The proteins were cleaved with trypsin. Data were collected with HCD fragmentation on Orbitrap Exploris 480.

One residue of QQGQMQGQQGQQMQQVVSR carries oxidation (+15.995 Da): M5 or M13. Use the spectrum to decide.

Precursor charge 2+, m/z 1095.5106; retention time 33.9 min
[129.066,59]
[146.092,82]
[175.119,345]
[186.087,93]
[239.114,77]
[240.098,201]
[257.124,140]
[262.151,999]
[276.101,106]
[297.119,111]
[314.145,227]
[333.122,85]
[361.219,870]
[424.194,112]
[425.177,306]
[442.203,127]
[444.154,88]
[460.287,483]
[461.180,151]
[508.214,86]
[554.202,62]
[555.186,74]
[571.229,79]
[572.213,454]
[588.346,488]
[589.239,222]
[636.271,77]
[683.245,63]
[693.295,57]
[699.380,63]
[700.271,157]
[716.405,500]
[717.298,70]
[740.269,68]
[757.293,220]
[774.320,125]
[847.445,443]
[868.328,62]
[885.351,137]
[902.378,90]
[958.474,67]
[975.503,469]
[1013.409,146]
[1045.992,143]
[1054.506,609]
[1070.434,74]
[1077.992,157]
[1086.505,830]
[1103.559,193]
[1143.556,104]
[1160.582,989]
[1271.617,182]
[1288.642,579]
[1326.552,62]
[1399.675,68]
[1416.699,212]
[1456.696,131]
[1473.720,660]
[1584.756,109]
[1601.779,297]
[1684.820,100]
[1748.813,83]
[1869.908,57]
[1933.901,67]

The site is M5: QQGQM[Oxidation]QGQQGQQMQQVVSR. The site that agrees with y10 at 1160.582, y11 at 1288.642 and y13 at 1473.720 is M5 and not M13.

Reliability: 0.99
Peak identities: 175.12 y1; 186.09 int. QG; 239.11 b2-H2O; 240.10 b2-NH3; 257.12 b2; 262.15 y2; 276.10 int. QM[Oxidation]; 297.12 b3-NH3; 314.15 b3; 333.12 int. GQM[Oxidation]; 361.22 y3; 424.19 b4-H2O; 425.18 b4-NH3; 442.20 b4; 460.29 y4; 461.18 int. QGQM[Oxidation]; 571.23 b5-H2O; 572.21 b5-NH3; 588.35 y5; 589.24 b5; 699.38 y6-NH3; 700.27 b6-NH3; 716.41 y6; 717.30 b6; 757.29 b7-NH3; 774.32 b7; 847.45 y7; 885.35 b8-NH3; 902.38 b8; 958.47 y8-NH3; 975.50 y8; 1013.41 b9-NH3; 1070.43 b10-NH3; 1086.51 precursor-H2O^2; 1103.56 y9; 1143.56 y10-NH3; 1160.58 y10; 1271.62 y11-NH3; 1288.64 y11; 1326.55 b12-NH3; 1399.68 y12-NH3; 1416.70 y12; 1456.70 y13-NH3; 1473.72 y13; 1584.76 y14-NH3; 1601.78 y14; 1684.82 y15-CH4SO; 1748.81 y15; 1869.91 y17-CH4SO; 1933.90 y17